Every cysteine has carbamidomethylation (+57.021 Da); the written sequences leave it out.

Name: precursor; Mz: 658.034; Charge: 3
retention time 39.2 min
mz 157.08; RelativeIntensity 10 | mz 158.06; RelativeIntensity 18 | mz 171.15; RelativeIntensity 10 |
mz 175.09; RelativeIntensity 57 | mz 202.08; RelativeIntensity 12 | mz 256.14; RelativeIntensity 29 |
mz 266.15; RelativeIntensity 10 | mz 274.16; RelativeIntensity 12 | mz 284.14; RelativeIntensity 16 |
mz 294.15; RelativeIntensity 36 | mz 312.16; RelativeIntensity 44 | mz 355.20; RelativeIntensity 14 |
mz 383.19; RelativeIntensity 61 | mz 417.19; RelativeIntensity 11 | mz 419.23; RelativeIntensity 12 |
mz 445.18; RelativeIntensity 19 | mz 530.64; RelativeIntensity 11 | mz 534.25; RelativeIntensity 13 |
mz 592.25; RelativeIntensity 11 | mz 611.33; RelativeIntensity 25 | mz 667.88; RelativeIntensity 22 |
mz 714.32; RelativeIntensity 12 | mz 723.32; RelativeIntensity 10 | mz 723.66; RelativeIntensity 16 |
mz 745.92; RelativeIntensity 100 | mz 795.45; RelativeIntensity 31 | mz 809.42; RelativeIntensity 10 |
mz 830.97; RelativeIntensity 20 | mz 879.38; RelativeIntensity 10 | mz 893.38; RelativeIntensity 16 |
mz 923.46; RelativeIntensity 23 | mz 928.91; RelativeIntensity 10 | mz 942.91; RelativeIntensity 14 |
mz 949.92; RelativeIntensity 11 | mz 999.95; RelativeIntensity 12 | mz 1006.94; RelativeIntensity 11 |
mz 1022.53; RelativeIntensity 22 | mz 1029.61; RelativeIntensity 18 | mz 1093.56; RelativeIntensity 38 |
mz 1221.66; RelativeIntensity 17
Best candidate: [Gln->pyro-Glu]-QTVAVGVIKAVNFKDASGGK [99%]
Modified residues: cyclisation to pyroglutamate on the N-terminus | Formula: C88H146N24O27 | Intensity explained: 59% | Protein's organism: Drosophila melanogaster | Observed mass: 1971.080 Da | Residues the ladder does not order: Q1-V3, G6-V7, F13-K14, A16-K20
Peak labels: y5 419.23, y6 534.25, y8 809.42, y9 923.46, y10 1022.53, y11 1093.56, y12 1221.66, y12^2 611.33, y13^2 667.88, y15^2 745.92, y16^2 795.45, y17^2 830.97, b3 312.16, b4 383.19, b3-18 294.15, a4 355.20, internal-SGG 202.08

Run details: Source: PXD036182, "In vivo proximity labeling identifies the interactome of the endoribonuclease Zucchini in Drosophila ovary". Material from Drosophila melanogaster was analysed. Recorded for this sample: material: ovary; genotype: transgenic Zucchini-TurboID; treatment: bait: Zucchini-TurboID; extract: streptavidin-enriched biotinylated peptides. The proteins underwent trypsin digestion. These are HCD spectra acquired on Orbitrap Eclipse.